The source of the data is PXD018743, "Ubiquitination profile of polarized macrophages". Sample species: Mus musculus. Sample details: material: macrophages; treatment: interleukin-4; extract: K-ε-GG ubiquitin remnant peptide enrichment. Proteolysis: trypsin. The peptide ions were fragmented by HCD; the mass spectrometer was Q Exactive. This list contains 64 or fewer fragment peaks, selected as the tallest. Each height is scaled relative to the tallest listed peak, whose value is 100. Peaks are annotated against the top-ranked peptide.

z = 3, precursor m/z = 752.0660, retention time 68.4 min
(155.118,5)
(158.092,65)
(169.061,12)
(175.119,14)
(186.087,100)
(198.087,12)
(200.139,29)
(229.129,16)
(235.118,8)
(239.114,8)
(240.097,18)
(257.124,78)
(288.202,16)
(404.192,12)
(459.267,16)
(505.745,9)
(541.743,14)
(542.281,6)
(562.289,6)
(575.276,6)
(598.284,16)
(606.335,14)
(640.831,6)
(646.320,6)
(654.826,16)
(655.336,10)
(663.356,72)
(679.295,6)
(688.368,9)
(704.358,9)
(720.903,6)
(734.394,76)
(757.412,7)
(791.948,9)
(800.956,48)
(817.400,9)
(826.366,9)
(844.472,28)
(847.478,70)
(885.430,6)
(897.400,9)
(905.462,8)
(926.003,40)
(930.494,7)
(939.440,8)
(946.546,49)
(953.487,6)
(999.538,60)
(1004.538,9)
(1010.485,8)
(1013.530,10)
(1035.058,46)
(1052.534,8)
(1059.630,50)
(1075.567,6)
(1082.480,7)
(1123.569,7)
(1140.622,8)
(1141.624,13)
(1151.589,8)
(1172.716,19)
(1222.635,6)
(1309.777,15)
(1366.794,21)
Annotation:
175.12  y1
288.20  y2
459.27  y4
606.34  y5
663.36  y6
734.39  y7
847.48  y8
946.55  y9
1059.63  y10
1172.72  y11
1309.78  y12
1366.79  y13
800.96  y15(2+)
844.47  y16(2+)
926.00  y17(2+)
999.54  y18(2+)
1035.06  y19(2+)
186.09  b2
257.12  b3
404.19  b4
1082.48  b10
541.74  b10(2+)
598.28  b11(2+)
654.83  b12(2+)
704.36  b13(2+)
169.06  b2-NH3
239.11  b3-H2O
240.10  b3-NH3
158.09  a2
229.13  a3
235.12  internal PH
542.28  internal PHGHI
Leading candidate: NAAFYSPHGHILVLAGFGNLR - almost certain
Modified residues: none
Chemical formula: C105H156N30O26
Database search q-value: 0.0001
From protein: Eukaryotic translation initiation factor 2A (Eif2a, Q8BJW6)
Observed mass: 2253.176 Da
Order taken from the database: N1-A2, P7-H8, G18-N19